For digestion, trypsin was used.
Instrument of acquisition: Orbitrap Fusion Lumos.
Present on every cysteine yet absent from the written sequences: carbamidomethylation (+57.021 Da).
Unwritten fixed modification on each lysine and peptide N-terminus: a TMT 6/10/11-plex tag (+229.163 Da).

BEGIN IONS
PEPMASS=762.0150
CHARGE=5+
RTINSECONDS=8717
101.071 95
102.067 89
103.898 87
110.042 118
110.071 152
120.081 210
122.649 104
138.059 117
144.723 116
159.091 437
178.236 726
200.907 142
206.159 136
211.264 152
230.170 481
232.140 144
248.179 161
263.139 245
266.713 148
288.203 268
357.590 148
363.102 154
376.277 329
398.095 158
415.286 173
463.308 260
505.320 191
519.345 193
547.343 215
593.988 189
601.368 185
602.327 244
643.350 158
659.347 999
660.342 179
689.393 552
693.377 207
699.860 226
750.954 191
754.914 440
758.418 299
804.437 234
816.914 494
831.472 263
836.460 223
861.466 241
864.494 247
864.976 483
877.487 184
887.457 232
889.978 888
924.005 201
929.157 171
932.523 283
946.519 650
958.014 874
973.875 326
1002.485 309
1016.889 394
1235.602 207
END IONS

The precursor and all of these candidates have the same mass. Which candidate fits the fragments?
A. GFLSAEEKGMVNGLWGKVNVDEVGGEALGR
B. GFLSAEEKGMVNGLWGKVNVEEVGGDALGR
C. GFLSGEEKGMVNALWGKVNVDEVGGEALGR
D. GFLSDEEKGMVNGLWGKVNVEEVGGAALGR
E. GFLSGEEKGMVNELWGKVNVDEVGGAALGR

A
b and y ions that find a matching peak: 20 for A, 14 for B, 16 for C, 2 for D and 2 for E.

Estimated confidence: 99%
Labelled peaks: 232.140 y2+; 602.327 y6+; 659.347 y7+; 758.418 y8+; 887.457 y9+; 1002.485 y10+; 836.460 y14++; 864.976 y15++; 958.014 y16++; 547.343 b3+; 689.393 b9++; 754.914 b10++; 804.437 b11++; 861.466 b12++; 889.978 b13++; 946.519 b14++; 831.472 b17+++; 864.494 b18+++; 973.875 b21+++; 1016.889 b22+++; 519.345 a3+; 415.286 KG internal; 601.368 WGK internal; 120.081 imm F; 159.091 imm W; 230.170 tag ion